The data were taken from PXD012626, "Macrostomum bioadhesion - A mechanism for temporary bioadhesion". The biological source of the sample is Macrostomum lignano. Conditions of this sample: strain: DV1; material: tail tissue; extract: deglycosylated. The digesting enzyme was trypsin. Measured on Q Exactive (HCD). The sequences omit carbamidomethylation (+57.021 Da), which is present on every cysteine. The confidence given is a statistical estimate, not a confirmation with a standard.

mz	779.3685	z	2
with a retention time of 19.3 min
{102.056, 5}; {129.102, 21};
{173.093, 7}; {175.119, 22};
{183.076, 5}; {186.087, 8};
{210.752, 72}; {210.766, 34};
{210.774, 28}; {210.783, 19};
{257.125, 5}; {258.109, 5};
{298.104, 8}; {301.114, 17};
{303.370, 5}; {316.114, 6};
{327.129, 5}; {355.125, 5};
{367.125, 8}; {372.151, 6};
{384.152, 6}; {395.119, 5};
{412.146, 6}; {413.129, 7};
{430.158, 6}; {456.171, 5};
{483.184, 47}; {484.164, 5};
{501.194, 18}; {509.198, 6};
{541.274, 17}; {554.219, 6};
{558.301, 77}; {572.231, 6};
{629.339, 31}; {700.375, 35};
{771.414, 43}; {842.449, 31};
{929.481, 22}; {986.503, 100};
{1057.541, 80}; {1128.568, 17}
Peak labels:
y1 +R	175.12
y5	558.30
y6 +A	629.34
y7 +A	700.38
y8 +A	771.41
y9 +A	842.45
y10 +S	929.48
y11 +G	986.50
y12 +A	1057.54
y13 +A	1128.57
b3 +EAD	316.11
b4 +N	430.16
b5 +A	501.19
b6 +A	572.23
y5-NH3	541.27
b2-H2O	183.08
b3-H2O	298.10
b4-H2O	412.15
b4-NH3	413.13
b5-H2O	483.18
b5-NH3	484.16
b6-H2O	554.22
a1	102.06
a2	173.09
internal NA	186.09
internal NAA	257.13
internal ADN	301.11
internal ADNA	372.15
Shortlist:
  EADNAAGSAAAAPTGQR 0.99
Molecular formula: C61H100N22O26 | Mass error: +2.9 ppm | Cleavages seen: 11 of 16 | Precursor neutral mass: 1556.722 Da | Order not fixed by the main ion series: E1-D3, P13-Q16